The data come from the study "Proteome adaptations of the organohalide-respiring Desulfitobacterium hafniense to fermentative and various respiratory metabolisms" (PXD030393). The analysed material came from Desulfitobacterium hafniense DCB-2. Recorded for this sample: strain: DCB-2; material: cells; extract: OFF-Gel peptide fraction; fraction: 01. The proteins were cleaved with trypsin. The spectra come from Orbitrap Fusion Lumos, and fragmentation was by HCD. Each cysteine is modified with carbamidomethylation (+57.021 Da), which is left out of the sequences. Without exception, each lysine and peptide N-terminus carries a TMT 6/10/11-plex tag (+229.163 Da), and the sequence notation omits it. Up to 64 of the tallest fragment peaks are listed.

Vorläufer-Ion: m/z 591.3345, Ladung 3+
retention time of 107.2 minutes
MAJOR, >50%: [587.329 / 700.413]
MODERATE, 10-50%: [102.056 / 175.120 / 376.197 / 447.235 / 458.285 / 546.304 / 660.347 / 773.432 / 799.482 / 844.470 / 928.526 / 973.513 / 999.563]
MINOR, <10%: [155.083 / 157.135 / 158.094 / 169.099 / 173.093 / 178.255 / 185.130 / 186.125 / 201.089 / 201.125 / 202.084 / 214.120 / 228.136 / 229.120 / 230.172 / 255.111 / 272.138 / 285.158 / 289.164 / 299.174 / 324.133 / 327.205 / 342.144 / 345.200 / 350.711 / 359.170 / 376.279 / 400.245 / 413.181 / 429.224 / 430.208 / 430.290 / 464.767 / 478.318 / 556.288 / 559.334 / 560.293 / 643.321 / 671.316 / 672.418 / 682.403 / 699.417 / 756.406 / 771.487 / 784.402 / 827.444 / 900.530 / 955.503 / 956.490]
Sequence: DLELVEALNVASNR (confidence 99%)
Elemental formula: C73[13C]4H131N20[15N]O26; Explained intensity: 92%; Bonds covered: 13 of 13; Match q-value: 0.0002; From protein: Methyl-accepting chemotaxis sensory transducer (Dhaf_4543, B8FWP6); Observed mass: 1770.982 Da
Assignments: 102.06 imm(E) | 157.14 internal AL-CO | 158.09 y1-NH3 | 173.09 internal EA-CO | 175.12 y1 | 185.13 internal AL | 186.13 internal NV-CO | 201.09 internal EA | 201.13 internal VE-CO | 202.08 internal SN | 214.12 internal NV | 228.14 internal LN | 229.12 internal VE | 230.17 whole tag | 272.14 y2-NH3 | 285.16 internal NVA | 289.16 y2 | 299.17 internal ALN | 327.21 internal LNV | 345.20 b1 | 359.17 y3-NH3 | 376.20 y3 | 429.22 y4-H2O | 430.21 y4-NH3 | 430.29 a2 | 447.24 y4 | 458.29 b2 | 546.30 y5 | 559.33 a3 | 587.33 b3 | 643.32 y6-NH3 | 660.35 y6 | 672.42 a4 | 682.40 b4-H2O | 700.41 b4 | 756.41 y7-NH3 | 771.49 a5 | 773.43 y7 | 799.48 b5 | 827.44 y8-NH3 | 844.47 y8 | 900.53 a6 | 928.53 b6 | 955.50 y9-H2O | 956.49 y9-NH3 | 973.51 y9 | 999.56 b7